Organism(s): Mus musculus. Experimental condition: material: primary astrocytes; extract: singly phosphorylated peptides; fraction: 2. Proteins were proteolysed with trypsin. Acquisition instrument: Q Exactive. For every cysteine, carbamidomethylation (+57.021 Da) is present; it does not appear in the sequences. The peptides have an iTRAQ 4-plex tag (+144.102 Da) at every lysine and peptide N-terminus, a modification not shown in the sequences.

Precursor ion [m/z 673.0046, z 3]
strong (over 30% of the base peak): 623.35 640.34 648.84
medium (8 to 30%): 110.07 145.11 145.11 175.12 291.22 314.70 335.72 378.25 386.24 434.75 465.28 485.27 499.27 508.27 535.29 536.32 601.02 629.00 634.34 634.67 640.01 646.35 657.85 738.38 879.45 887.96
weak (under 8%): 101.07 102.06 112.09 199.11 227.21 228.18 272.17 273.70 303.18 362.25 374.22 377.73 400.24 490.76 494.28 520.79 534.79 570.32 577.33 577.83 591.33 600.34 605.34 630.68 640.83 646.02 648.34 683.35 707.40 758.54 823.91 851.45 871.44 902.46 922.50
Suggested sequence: NVRRES(+79.97)EALDSASSK
Chance of being right: 99%
Close rivals: none in contention
Modifications: phosphorylation on S6
Chemical formula: C73[13C]6H138N25[15N]2O32P
Calculated monoisotopic mass: 2015.9881 Da
Error: +1.9 ppm
Intensity explained: 59%
Bond coverage: 10 of 14
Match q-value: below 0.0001
Protein match: Ataxin-1-like (Atxn1l, P0C7T6)
Protein positions: 277-291
Protein's organism: Mus musculus
Measured neutral mass: 2015.992 Da
Assignments:
102.06,imm. E
112.09,imm. R-NH3
145.11,cleaved tag
291.22,y1
303.18,y5-H2O 2+
335.72,b4 2+
378.25,y2
400.24,b5 2+
434.75,b6-H3PO4 2+
465.28,y3
499.27,b7-H3PO4 2+
534.79,b8-H3PO4 2+
535.29,b8-H3PO4 2+ isotope
536.32,y4
591.33,b9-H3PO4 2+
605.34,y5-H2O
623.35,y5
640.34,prec-H3PO4 3+
648.84,b10-H3PO4 2+
738.38,y6
851.45,y7
922.50,y8